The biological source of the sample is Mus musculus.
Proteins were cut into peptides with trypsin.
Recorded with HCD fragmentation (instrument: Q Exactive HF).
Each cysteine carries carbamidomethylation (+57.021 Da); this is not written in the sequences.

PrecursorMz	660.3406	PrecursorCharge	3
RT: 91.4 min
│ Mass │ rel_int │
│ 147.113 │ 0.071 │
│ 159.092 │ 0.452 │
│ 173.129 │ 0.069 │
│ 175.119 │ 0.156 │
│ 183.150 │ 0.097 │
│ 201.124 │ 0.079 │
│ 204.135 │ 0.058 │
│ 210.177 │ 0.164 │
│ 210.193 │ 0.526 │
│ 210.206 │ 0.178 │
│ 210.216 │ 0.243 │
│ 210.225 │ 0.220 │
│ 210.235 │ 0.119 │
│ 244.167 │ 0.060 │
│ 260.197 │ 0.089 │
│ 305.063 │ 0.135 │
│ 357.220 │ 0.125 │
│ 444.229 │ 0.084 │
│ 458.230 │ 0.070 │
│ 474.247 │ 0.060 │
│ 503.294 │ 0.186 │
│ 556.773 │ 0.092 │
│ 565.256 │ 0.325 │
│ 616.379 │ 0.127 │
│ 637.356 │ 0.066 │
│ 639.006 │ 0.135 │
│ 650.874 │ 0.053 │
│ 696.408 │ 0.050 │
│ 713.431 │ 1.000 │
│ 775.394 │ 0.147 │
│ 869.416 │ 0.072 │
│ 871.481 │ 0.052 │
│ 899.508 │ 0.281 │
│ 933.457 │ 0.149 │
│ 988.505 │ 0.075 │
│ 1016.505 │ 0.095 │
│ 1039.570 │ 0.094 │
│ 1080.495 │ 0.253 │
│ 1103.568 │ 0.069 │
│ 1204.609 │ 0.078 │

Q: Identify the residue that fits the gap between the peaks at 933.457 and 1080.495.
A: The spacing of 147.038 matches methionine (M) with oxidation, whose residue mass is 147.035.

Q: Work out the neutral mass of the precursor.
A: With 1.00728 as the proton mass, (m/z − 1.00728) × 3 = 1978.000 Da.

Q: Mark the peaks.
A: 159.092 = imm(W), 175.119 = y1, 357.220 = y6++, 458.230 = b8-H2O++, 503.294 = y4, 565.256 = b4, 616.379 = y5, 639.006 = precursor-CH4SO+++, 696.408 = y6-NH3, 713.431 = y6, 775.394 = b6, 899.508 = y7, 933.457 = b8, 1016.505 = b9-CH4SO, 1039.570 = y9-CH4SO, 1080.495 = b9, 1103.568 = y9, 1204.609 = y10

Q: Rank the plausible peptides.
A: RFTCPLTGM(ox)WPINTLR (0.99)

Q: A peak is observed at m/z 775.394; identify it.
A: m/z 775.394 corresponds to b6, i.e. the first 6 residues (RFTCPL), charge 1+.

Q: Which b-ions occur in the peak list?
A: b4, b6, b8 and b9.

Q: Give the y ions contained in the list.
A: y1, y4, y5, y6, y7, y9 and y10.

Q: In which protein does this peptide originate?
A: Beta-2-glycoprotein 1 (Apoh, Q01339), residues 63 to 78; it is shared, with other genes numbering 1.